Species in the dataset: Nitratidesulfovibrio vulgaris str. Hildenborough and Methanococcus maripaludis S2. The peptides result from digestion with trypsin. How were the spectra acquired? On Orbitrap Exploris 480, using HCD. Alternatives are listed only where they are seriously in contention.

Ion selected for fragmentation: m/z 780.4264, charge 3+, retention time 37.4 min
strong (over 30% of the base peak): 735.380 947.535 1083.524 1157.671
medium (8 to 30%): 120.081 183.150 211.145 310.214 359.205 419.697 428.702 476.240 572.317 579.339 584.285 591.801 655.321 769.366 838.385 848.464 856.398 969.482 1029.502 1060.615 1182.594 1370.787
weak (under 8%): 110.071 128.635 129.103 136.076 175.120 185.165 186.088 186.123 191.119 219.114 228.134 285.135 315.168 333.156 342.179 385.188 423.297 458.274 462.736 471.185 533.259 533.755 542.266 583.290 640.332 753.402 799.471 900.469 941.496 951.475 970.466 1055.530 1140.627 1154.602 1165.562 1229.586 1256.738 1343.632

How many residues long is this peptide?
It has 21 residues.

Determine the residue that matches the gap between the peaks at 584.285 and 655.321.
The peaks are 71.036 apart, matching alanine (A) with residue mass 71.037.

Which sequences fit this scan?
HFGEIANSINVPIVLYNVPSR
Estimated confidence: almost certain

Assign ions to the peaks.
175.12: y1
359.21: y3
458.27: y4
572.32: y5
735.38: y6
848.46: y7
947.54: y8
1060.62: y9
1157.67: y10
579.34: y10++
1256.74: y11
1370.79: y12
285.14: b2
584.29: b5
655.32: b6
769.37: b7
385.19: b7++
856.40: b8
428.70: b8++
969.48: b9
1083.52: b10
542.27: b10++
1182.59: b11
591.80: b11++
640.33: b12++
941.50: b17++
342.18: y3-NH3
838.39: b8-H2O
419.70: b8-H2O++
951.48: b9-H2O
476.24: b9-H2O++
533.26: b10-H2O++
533.76: b10-NH3++
1165.56: b11-NH3
583.29: b11-NH3++
1055.53: a10
1154.60: a11
183.15: int. PI-CO
186.09: int. AN
211.15: int. PI
228.13: int. IN
310.21: int. VPI
315.17: int. NSI
423.30: int. PIVL
110.07: imm. H
120.08: imm. F
136.08: imm. Y
Further peaks fit a co-eluting peptide: FANAEEFSQFMIK (2+, m/z 781.38): b2 219.11, b3 333.16, y6 753.40, y7 900.47, y10 1229.59, y11 1343.63